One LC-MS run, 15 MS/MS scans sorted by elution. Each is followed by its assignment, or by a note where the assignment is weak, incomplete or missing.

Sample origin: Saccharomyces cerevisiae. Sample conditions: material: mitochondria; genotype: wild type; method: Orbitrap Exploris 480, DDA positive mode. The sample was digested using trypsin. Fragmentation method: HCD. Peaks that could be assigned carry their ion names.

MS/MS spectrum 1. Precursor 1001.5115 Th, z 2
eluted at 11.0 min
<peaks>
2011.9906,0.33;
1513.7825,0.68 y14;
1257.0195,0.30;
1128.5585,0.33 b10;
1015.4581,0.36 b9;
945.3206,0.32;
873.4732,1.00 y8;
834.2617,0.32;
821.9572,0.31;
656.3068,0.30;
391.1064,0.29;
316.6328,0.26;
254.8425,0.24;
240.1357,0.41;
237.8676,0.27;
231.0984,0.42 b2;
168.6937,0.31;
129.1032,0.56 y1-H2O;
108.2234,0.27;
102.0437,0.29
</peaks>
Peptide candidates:
#1 TEEKPEETAIPKEEATAK selected as M+1 | 60%

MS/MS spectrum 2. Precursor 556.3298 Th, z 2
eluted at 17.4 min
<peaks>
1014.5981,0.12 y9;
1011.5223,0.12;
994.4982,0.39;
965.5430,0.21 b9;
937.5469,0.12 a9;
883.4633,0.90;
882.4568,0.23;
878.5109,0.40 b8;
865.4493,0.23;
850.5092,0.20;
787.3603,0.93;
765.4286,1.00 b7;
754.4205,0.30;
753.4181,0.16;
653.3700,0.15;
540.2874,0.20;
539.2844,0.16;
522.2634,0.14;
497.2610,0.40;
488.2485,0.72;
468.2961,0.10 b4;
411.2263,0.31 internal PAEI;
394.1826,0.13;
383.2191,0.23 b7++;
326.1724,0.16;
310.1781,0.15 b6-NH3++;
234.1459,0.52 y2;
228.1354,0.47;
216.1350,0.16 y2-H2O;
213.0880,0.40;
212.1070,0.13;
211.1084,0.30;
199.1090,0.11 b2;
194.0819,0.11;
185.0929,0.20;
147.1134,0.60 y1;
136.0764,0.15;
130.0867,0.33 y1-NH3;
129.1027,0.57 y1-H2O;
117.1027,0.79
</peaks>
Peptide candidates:
#1 PTLRPAEISK | 99%

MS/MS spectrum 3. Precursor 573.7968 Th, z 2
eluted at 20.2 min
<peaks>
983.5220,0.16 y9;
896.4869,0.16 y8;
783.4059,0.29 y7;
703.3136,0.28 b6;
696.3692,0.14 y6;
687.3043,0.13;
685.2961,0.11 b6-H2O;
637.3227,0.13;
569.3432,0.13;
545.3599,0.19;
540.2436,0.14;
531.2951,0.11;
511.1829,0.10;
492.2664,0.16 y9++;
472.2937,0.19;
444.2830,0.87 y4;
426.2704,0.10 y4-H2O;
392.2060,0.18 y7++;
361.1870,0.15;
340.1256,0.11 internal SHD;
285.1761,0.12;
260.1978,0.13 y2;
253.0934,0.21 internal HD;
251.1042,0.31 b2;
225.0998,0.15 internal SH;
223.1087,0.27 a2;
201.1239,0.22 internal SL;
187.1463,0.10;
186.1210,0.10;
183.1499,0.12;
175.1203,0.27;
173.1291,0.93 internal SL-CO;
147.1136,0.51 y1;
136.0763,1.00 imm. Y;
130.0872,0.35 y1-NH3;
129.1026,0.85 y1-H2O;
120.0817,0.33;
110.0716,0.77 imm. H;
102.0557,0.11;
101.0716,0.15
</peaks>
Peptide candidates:
#1 YSLSHDPSLK | 99%

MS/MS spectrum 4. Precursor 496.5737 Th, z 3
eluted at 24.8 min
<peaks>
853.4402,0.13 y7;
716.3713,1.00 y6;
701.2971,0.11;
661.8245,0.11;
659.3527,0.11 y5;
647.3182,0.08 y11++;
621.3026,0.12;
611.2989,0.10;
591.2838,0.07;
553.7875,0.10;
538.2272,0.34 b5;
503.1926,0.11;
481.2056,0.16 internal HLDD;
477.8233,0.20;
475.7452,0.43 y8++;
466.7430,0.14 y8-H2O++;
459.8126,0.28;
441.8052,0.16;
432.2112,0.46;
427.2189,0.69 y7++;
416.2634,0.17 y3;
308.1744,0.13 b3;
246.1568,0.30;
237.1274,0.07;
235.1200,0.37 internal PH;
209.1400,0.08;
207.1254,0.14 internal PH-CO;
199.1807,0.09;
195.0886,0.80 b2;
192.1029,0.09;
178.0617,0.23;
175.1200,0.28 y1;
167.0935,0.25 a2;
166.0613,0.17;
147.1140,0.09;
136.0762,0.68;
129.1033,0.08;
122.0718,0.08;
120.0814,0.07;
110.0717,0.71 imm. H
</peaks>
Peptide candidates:
#1 GHLDDPHGQDIQR | 99%

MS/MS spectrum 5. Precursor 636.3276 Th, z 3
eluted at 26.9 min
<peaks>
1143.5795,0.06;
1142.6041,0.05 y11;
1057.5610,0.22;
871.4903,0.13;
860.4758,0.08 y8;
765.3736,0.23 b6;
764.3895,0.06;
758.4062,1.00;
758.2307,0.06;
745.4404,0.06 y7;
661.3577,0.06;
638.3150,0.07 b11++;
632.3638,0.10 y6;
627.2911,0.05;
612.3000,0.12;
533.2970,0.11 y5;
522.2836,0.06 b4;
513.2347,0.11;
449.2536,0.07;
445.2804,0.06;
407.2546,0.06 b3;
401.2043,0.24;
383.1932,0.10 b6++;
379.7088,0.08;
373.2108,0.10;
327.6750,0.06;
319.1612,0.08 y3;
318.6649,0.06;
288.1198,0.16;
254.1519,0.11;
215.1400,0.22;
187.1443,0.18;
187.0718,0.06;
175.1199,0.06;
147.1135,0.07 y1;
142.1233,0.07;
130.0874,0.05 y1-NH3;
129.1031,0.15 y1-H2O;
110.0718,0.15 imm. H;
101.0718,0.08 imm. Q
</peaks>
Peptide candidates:
#1 RHLN(+0.98)DQPNADIVTIGDK | 90%
#2 RHLNDQ(+0.98)PNADIVTIGDK | 5%
Same sequence; the site is what is uncertain.

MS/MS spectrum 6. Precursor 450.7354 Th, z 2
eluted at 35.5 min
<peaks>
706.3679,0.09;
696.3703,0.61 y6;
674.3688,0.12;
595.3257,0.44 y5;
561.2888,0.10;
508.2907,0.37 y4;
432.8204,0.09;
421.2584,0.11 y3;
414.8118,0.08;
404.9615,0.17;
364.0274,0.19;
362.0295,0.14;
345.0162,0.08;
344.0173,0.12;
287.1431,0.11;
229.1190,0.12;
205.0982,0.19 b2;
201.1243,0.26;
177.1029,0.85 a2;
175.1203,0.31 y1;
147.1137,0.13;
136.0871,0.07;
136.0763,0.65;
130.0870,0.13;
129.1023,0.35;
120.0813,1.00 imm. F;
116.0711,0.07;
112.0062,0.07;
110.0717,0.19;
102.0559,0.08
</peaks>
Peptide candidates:
#1 GFTSSFVR | 99%

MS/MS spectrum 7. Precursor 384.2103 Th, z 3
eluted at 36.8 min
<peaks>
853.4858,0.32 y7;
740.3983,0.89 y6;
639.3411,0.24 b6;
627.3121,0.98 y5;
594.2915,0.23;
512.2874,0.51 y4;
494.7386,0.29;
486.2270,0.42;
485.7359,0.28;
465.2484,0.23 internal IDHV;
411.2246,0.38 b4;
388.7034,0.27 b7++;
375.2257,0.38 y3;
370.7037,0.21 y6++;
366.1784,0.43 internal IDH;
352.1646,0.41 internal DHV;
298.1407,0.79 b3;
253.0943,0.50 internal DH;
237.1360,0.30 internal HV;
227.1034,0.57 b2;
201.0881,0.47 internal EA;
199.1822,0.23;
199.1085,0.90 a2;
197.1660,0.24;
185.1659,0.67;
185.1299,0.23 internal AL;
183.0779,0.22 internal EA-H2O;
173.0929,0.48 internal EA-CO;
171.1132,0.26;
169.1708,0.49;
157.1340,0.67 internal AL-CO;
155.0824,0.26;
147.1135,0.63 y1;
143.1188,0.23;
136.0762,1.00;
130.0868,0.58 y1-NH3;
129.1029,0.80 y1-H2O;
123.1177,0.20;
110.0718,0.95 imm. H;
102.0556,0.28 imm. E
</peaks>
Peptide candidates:
#1 PEALIDHVEK | 99%

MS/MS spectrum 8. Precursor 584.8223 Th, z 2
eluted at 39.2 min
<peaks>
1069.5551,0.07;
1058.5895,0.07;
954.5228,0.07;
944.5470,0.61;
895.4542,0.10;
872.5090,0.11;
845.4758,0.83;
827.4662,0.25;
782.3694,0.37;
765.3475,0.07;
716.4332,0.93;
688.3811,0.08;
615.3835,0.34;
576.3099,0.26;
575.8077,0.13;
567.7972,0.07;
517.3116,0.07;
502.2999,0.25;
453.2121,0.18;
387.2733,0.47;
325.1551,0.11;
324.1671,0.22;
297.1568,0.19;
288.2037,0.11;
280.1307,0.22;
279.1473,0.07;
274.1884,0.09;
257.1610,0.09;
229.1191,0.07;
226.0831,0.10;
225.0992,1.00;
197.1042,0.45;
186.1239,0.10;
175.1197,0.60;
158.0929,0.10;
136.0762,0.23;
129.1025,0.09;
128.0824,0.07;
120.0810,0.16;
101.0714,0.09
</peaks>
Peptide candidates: unidentified

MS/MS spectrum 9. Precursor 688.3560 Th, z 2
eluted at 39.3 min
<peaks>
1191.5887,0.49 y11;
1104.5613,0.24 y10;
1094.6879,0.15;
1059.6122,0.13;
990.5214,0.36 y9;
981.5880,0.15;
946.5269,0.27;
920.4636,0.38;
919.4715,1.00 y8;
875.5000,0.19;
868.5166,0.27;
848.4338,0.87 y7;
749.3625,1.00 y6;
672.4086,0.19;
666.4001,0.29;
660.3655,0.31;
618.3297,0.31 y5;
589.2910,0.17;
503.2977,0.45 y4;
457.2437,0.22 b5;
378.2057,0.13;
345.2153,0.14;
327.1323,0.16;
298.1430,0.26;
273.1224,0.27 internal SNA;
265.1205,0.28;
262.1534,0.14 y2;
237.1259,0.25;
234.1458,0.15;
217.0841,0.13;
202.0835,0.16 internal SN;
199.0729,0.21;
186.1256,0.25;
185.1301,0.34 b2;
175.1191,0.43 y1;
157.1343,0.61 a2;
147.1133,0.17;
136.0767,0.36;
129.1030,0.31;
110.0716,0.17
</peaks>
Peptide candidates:
#1 ALSNAAVMDLQSR | 99%

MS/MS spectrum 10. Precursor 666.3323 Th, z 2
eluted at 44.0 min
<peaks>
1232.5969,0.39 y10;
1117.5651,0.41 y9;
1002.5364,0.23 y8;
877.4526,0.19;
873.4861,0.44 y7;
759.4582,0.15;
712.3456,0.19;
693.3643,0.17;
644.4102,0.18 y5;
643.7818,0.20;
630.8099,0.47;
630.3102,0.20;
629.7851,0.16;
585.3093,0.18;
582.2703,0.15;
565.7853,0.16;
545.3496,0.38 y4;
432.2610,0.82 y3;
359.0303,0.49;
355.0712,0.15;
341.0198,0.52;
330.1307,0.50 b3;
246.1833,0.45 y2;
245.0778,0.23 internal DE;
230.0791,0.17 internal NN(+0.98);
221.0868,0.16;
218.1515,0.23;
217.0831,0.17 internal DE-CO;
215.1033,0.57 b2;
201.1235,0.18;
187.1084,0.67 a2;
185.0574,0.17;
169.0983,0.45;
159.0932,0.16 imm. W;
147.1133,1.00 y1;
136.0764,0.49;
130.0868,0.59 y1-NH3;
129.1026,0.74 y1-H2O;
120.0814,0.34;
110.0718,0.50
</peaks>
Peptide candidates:
#1 VDDENN(+0.98)VIWVK | 60%
#2 VDDEN(+0.98)NVIWVK | 35%
Same sequence; the site is what is uncertain.

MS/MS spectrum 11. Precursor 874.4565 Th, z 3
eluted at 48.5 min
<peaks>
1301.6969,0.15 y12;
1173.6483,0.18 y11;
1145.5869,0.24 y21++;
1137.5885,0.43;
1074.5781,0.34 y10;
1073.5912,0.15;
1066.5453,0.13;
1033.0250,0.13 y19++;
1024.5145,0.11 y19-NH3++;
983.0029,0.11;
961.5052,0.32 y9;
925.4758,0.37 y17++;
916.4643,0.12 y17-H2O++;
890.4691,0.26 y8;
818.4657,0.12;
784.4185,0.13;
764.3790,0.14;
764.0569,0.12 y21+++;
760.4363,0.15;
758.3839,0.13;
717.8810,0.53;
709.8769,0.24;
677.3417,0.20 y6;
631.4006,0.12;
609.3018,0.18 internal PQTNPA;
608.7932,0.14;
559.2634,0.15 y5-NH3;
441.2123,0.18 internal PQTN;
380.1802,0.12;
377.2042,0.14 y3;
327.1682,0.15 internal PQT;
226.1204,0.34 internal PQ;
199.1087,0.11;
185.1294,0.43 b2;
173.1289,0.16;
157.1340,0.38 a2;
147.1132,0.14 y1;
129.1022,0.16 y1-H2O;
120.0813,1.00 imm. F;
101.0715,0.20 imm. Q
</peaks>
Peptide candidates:
#1 ALFPQTNPAN(+0.98)HQQVLANVTQATEK | 80%
#2 ALFPQTNPANHQ(+0.98)QVLANVTQATEK | 10%
Same sequence; the site is what is uncertain.

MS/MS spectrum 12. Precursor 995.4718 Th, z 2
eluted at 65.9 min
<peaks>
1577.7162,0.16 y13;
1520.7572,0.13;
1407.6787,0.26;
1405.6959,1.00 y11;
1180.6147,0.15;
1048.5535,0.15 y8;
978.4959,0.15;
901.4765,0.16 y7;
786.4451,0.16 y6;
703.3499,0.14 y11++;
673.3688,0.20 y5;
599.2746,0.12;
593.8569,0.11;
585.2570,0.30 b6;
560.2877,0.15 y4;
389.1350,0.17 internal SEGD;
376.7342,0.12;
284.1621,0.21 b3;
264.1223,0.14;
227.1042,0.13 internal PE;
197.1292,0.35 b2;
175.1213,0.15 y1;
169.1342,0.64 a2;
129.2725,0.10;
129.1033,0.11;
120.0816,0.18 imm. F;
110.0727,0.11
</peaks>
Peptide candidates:
#1 PVSEGDPEMFDILQQER | 99%

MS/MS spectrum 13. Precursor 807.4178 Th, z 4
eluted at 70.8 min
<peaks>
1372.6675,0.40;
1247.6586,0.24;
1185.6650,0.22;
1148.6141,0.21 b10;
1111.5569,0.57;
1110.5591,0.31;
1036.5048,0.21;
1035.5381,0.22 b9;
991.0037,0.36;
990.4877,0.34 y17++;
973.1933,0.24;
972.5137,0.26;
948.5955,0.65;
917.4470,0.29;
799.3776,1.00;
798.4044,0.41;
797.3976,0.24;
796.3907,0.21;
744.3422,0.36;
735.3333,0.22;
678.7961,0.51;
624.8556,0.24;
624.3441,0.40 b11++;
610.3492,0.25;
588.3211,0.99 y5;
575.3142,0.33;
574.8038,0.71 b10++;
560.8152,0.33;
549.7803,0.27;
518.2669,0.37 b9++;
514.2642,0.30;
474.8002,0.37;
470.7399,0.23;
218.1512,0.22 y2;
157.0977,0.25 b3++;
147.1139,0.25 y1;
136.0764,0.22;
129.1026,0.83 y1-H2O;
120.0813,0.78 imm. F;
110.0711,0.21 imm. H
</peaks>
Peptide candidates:
#1 PSKPRPNEELVFGQTFTDHMLTIPWSAK | 90%

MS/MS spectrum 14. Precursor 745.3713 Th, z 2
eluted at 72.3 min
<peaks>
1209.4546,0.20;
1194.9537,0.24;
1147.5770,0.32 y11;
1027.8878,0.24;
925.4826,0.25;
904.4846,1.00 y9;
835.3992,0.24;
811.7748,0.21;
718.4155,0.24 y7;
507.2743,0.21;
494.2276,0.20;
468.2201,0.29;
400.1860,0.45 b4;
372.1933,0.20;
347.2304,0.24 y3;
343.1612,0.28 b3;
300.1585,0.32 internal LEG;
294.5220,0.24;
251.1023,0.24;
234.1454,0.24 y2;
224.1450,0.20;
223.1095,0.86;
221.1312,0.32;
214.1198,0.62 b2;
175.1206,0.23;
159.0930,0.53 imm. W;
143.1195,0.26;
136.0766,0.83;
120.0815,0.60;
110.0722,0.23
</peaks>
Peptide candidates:
#1 (+43.01)-GLEGWGETAAQLSK | 90%

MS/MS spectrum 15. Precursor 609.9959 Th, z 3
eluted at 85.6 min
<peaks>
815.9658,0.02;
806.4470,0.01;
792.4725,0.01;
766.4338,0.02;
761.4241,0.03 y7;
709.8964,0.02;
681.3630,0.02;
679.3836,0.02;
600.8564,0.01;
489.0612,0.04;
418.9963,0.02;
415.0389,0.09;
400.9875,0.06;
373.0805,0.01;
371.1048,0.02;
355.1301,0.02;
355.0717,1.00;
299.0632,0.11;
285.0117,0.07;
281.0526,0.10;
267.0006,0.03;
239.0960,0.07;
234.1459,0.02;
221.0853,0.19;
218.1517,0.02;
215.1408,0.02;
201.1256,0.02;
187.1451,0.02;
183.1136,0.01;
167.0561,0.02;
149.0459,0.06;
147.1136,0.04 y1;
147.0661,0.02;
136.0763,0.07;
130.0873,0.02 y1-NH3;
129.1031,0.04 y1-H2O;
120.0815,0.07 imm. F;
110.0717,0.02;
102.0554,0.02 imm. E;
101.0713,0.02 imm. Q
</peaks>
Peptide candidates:
#1 PWLGAQTAEIAEFLGPK | 40%